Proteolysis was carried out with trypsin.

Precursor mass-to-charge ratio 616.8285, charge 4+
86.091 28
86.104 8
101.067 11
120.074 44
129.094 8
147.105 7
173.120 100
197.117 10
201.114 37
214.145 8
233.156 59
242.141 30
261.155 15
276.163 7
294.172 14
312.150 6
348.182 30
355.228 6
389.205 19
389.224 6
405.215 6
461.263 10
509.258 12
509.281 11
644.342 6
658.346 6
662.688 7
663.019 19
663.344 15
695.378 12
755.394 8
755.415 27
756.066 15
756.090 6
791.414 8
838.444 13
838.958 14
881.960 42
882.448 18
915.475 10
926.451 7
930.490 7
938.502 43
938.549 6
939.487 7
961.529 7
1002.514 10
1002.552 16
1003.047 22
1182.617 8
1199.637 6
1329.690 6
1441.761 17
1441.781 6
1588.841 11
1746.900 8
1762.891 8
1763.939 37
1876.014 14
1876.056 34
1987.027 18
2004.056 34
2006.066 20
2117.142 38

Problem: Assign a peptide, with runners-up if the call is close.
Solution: SLFLQLSSFLERKGYSVSQFK (prob. 0.99)

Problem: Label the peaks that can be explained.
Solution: y3-17 at 405.215 | y4 at 509.281 | y6 at 695.378 | y19^3+ at 755.415 | y14^2+ at 838.444 | y15^2+ at 881.960 | y8 at 915.475 | y16^2+ at 938.502 | y17^2+ at 1002.514 | y10-17 at 1182.617 | y10 at 1199.637 | y12 at 1441.781 | y13 at 1588.841 | y15 at 1762.891 | y16 at 1876.014 | y17-17 at 1987.027 | y17 at 2004.056 | y18 at 2117.142

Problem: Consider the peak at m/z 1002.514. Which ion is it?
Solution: The peak at m/z 1002.514 comes from y17^2+, that is, the last 17 residues (QLSSFLERKGYSVSQFK), charge 2+.

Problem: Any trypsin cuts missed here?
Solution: 2: after R12 and K13.

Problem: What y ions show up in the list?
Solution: y4, y6, y8, y10, y12, y13, y14, y15, y16, y17, y18 and y19.